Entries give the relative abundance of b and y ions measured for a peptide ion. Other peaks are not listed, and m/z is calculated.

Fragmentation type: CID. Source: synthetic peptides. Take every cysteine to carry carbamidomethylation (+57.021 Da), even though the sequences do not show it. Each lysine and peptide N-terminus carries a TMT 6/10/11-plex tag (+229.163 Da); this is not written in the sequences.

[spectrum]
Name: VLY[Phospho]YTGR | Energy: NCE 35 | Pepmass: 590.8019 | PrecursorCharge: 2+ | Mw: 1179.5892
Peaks
852.365	1.000 = y6
848.416	0.590 = b4
329.239	0.510 = b1
685.352	0.380 = b3
1006.485	0.380 = b6
442.323	0.290 = b2
949.463	0.260 = b5
739.281	0.250 = y5
232.140	0.220 = y2
496.251	0.130 = y4
175.119	0.080 = y1
333.188	0.060 = y3
248.629	0.010 = y4^2
426.686	0.010 = y6^2

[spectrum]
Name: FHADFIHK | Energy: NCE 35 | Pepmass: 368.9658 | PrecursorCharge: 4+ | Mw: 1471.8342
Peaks
480.761	1.000 = b6^2
257.652	0.800 = b2^2
424.219	0.560 = b5^2
376.276	0.500 = y1
377.239	0.370 = b1
350.684	0.330 = b4^2
258.501	0.300 = y4^3
387.247	0.210 = y4^2
444.761	0.200 = y5^2
514.298	0.190 = b2
513.335	0.180 = y2
293.171	0.110 = b3^2
313.713	0.060 = y3^2
320.522	0.040 = y6^3
585.335	0.020 = b3
847.430	0.020 = b5
549.290	0.010 = b7^2
700.362	0.010 = b4

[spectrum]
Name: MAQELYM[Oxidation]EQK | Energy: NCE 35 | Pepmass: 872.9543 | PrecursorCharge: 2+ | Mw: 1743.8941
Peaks
802.433	1.000 = b5
689.349	0.810 = b4
504.334	0.650 = y2
965.496	0.640 = b6
943.476	0.520 = y5
1241.574	0.440 = b8
1056.560	0.420 = y6
1384.698	0.400 = y9
560.306	0.390 = b3
376.276	0.370 = y1
361.211	0.350 = b1
633.377	0.350 = y3
432.248	0.300 = b2
1369.633	0.300 = b9
1185.602	0.290 = y7
780.412	0.250 = y4
1313.661	0.250 = y8
1112.532	0.210 = b7
472.241	0.120 = y5^2
528.784	0.010 = y6^2
657.334	0.010 = y8^2

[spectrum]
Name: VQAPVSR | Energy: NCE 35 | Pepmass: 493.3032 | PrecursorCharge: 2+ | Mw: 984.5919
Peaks
724.456	1.000 = b5
528.334	0.990 = b3
657.368	0.850 = y6
811.488	0.600 = b6
457.297	0.560 = b2
329.239	0.530 = b1
529.309	0.510 = y5
458.272	0.380 = y4
175.119	0.340 = y1
625.387	0.090 = b4
262.151	0.050 = y2
229.640	0.040 = y4^2
361.219	0.020 = y3

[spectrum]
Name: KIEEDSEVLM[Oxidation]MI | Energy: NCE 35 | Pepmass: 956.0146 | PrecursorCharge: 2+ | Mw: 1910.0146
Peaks
824.947	1.000 = b10^2
751.373	0.430 = y6
694.887	0.410 = b8^2
890.467	0.330 = b11^2
645.353	0.240 = b7^2
1388.767	0.140 = b8
1073.624	0.120 = b5
1501.851	0.100 = b9
1289.699	0.070 = b7
410.178	0.030 = y3
587.428	0.030 = b1
829.555	0.030 = b3
523.262	0.020 = y4
580.832	0.020 = b6^2
700.512	0.020 = b2
838.405	0.020 = y7
1160.656	0.020 = b6

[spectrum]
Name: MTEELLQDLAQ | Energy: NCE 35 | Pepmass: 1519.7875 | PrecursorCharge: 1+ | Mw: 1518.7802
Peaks
1189.597	1.000 = b8
1373.718	0.990 = b10
1302.681	0.790 = b9
946.512	0.360 = b6
1074.570	0.330 = b7
833.428	0.310 = b5
720.344	0.200 = b4
591.301	0.070 = b3

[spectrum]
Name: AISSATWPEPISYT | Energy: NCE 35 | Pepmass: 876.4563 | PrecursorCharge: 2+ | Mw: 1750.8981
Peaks
946.520	1.000 = b7
806.393	0.860 = y7
760.440	0.640 = b6
501.323	0.210 = b3
1172.615	0.210 = b9
992.472	0.160 = y8
580.298	0.140 = y5
1382.752	0.110 = b11
659.393	0.090 = b5
301.207	0.060 = b1
709.340	0.060 = y6
1093.520	0.050 = y9
370.161	0.040 = y3
414.291	0.040 = b2
588.355	0.030 = b4
1451.705	0.020 = y13
483.245	0.010 = y4
1043.572	0.010 = b8
1164.557	0.010 = y10
1251.589	0.010 = y11
1338.621	0.010 = y12